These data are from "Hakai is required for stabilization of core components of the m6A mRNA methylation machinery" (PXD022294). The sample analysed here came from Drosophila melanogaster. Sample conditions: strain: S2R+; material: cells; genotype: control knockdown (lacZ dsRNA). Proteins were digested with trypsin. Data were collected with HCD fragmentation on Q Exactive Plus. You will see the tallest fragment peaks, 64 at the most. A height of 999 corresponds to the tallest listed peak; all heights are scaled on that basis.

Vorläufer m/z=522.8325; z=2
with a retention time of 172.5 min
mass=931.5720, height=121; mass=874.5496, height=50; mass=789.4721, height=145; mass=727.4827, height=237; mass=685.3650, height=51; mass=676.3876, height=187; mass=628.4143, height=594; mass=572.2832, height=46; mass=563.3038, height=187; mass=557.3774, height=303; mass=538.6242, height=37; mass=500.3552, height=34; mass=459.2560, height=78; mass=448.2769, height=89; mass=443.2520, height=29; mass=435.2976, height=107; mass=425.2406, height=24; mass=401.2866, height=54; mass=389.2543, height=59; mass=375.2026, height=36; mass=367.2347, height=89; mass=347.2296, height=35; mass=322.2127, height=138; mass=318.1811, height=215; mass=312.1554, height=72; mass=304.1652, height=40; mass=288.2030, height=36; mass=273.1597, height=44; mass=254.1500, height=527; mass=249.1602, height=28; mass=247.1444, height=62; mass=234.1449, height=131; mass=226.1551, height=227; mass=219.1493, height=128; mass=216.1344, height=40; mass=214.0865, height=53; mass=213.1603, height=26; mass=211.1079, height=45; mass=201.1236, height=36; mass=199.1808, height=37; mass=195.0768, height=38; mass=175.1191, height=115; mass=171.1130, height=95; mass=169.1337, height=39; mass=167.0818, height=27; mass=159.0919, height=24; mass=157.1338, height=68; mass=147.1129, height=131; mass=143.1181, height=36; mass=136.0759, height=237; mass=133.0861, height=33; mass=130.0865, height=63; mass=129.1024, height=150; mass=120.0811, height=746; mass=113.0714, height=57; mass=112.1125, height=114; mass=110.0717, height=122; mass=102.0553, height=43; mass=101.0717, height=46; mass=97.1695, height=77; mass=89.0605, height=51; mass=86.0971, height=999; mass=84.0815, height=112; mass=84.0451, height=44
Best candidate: LGFVAGVILR
Assignment confidence: very strong
Not ruled out: -
PTMs: none
Formula: C50H85N13O11
Monoisotopic mass: 1043.6492 Da
Share of listed intensity explained: 49%
Cleavages seen: 9 of 9
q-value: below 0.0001
Protein: V-type proton ATPase subunit a (Vha100-1, Q9XZ10)
Protein positions: 193-202
Taxon: Drosophila melanogaster
Explained peaks: 86.0971 -> immonium L/I, 120.0811 -> immonium F, 143.1181 -> a2, 171.1130 -> b2, 175.1191 -> y1, 213.1603 -> internal VI, 219.1493 -> internal FV-CO, 247.1444 -> internal FV, 288.2030 -> y2, 304.1652 -> internal GFV, 318.1811 -> b3, 375.2026 -> internal GFVA, 401.2866 -> y3, 500.3552 -> y4, 557.3774 -> y5, 628.4143 -> y6, 727.4827 -> y7, 874.5496 -> y8, 931.5720 -> y9